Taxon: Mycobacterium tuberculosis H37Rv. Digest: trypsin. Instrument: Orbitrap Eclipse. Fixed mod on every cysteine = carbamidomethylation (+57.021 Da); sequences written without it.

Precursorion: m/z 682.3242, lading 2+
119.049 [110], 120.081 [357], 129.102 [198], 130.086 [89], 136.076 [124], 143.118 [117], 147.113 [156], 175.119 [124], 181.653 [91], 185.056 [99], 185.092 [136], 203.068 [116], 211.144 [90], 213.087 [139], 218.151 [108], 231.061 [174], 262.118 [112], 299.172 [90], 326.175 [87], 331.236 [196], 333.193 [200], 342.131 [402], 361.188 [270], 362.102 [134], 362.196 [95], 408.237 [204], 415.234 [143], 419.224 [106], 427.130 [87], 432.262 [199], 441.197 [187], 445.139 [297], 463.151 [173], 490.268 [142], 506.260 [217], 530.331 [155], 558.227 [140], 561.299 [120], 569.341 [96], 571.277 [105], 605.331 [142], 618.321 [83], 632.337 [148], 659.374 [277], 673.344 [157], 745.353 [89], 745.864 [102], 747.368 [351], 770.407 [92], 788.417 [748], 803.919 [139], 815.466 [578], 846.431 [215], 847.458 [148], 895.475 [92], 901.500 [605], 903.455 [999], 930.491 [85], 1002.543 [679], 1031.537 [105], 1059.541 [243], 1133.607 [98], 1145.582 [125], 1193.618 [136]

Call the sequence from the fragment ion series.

Precursor m/z 682.3242 at 2+ works out to 1362.634 Da neutral mass.

y ladder from the C-terminus, baseline water + proton = 19.018:
y1 147.113: +128.095 = K
y2 218.151: +71.038 = A
y3 331.236: +113.085 = L/I
y5 530.331: +199.095 = possibly A + Q
y6 659.374: +129.043 = E
y7 788.417: +129.043 = E
y8 901.500: +113.083 = L/I
y9 1002.543: +101.043 = T
Remainder from the last y ion to MH+: 361.10 = an unassigned stretch

The b ladder begins at 1.007 (a proton) and is read from the N-terminus:
b2 231.061: +230.054 = tentatively D + D
b3 362.102: +131.041 = M
b4 463.151: +101.049 = T

What the steps support is <230.054>MTLEE<199.095>LAK; they leave the rest open. L = Leu or Ile.

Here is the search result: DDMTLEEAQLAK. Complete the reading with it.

DD weighs 230.054, for the gap of 230.054.
AQ weighs 199.096, for the gap of 199.095.
Whole peptide: calculated 1362.634 Da, measured 1362.634.

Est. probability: 0.99
Labelled peaks: y1-H2O (129.102), y1-NH3 (130.086), y1 (147.113), a2 (203.068), y2 (218.151), b2 (231.061), y3 (331.236), b3 (362.102), b4-H2O (445.139), b4 (463.151), y5 (530.331), b5-H2O (558.227), y6 (659.374), y7-H2O (770.407), y7 (788.417), y8 (901.500), y9 (1002.543)
Probable co-eluting peptide: DPEVVQAYNTDPLVHHGR, 3+, precursor 683.00. Ions: y1 (175.119), b2 (213.087), b3 (342.131), b4 (441.197), y4 (506.260), y5 (605.331), y7 (815.466), y8 (930.491), y9 (1031.537), y10 (1145.582)